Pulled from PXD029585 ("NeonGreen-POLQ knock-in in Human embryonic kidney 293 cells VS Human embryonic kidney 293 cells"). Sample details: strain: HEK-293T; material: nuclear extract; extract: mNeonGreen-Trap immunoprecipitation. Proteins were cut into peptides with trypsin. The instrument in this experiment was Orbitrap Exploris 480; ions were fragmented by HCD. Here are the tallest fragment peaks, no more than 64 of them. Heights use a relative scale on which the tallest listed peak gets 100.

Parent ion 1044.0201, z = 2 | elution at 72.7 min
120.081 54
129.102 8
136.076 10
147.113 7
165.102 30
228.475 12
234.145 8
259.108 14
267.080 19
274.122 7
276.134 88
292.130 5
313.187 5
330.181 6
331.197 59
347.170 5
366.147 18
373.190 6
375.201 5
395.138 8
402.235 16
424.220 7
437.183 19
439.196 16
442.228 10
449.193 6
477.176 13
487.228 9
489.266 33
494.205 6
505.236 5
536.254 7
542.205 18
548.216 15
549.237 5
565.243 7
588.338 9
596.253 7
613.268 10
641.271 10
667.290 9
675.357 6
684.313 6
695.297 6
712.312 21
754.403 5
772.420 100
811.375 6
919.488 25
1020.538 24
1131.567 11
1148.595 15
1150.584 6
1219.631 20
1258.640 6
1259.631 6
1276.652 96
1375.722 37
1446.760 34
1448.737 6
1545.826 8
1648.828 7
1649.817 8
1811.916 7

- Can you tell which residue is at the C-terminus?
  Lysine (K)

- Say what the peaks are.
  y1+ (147.113), y2+ (234.145), y3+ (331.197), y4+ (402.235), y5+ (489.266), y6+ (588.338), y8+ (772.420), y9+ (919.488), y10+ (1020.538), y11+ (1148.595), y12+ (1219.631), y13+ (1276.652), y14+ (1375.722), y15+ (1446.760), y16+ (1545.826), y17+ (1648.828), b2+ (276.134), b3+ (439.196), b4+ (542.205), b5+ (641.271), b6+ (712.312), b7+ (811.375), y1-H2O+ (129.102), y3-H2O+ (313.187), y8-H2O+ (754.403), y11-NH3+ (1131.567), y13-H2O+ (1258.640), y13-NH3+ (1259.631), b2-NH3+ (259.108), a6+ (684.313), internal YC (267.080), internal CVA (274.122), internal QY (292.130), internal YCV (366.147), internal CVAV (373.190), internal QYC (395.138), internal YCVA (437.183), internal PSVSA (442.228), internal QYCV (494.205), immonium F (120.081), immonium Y (136.076)

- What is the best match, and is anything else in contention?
  FQYCVAVGAQTFPSVSAPSK
Confidence in the match: almost certain

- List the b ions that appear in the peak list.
  b2, b3, b4, b5, b6 and b7.

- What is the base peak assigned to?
  The ion y8+ gives the peak at m/z 772.420; it corresponds to the last 8 residues (PSVSAPSK), charge 1+.